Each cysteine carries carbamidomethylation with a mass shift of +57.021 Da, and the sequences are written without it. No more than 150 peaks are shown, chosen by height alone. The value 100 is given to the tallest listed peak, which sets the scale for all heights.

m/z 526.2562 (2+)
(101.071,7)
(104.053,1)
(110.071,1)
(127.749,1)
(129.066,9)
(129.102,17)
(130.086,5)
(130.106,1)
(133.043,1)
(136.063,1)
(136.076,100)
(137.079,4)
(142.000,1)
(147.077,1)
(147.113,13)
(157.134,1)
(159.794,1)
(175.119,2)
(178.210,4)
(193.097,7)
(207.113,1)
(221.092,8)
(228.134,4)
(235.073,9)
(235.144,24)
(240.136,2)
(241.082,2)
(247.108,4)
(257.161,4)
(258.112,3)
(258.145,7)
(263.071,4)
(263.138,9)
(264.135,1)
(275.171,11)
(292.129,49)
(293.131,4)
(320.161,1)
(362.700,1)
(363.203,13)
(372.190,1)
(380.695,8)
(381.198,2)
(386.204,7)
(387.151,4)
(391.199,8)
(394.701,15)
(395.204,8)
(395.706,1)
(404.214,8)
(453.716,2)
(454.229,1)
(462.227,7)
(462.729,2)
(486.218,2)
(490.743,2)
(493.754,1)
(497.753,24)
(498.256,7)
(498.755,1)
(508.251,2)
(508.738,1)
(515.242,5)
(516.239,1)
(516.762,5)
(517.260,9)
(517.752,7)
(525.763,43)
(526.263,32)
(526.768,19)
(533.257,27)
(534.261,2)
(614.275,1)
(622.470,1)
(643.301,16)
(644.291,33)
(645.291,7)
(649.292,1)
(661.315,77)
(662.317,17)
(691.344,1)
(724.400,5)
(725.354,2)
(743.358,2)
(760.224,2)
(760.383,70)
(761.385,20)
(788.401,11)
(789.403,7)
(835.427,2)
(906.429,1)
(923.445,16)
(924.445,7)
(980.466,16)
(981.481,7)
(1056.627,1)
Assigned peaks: 101.071: a2+, 129.066: b2+, 129.102: y1-H2O+, 130.086: y1-NH3+, 130.106: y1-H2O+ 13C, 136.076: imm. Y, 137.079: imm. Y 13C, 147.113: y1+, 193.097: int. GY-CO, 221.092: int. GY, 228.134: int. VQ, 235.144: int. YV-CO, 257.161: y2-H2O+, 258.112: int. QE, 258.145: y2-NH3+, 263.138: int. YV, 264.135: a3+, 275.171: y2+, 292.129: b3+, 293.131: b3+ 13C, 320.161: int. GYV, 363.203: a4+, 380.695: y6++, 381.198: y6++ 13C, 386.204: y3-H2O+, 387.151: int. QEE, 391.199: b4+, 404.214: y3+, 453.716: y7-NH3++, 462.227: y7++, 462.729: y7++ 13C, 486.218: int. VQEE, 515.242: y4-H2O+, 516.239: y4-H2O+ 13C, 526.263: parent++, 526.768: parent++ 13C, 533.257: y4+, 534.261: y4+ 13C, 643.301: y5-H2O+, 644.291: y5-NH3+, 645.291: y5-NH3+ 13C, 661.315: y5+, 662.317: y5+ 13C, 743.358: y6-NH3+, 760.383: y6+, 761.385: y6+ 13C, 923.445: y7+, 924.445: y7+ 13C, 980.466: y8+, 981.481: y8+ 13C
Suggested sequence: AGYVQEEQK
Est. probability: 0.99
Elemental formula: C45H70N12O17
Share of listed intensity explained: 78%
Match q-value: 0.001

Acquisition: Sample conditions: run type: standard; material: synthetic tryptic peptide pool. Peptides were fragmented with HCD and the spectra were recorded on Orbitrap Fusion ETD. Sample: chemically synthesised peptides.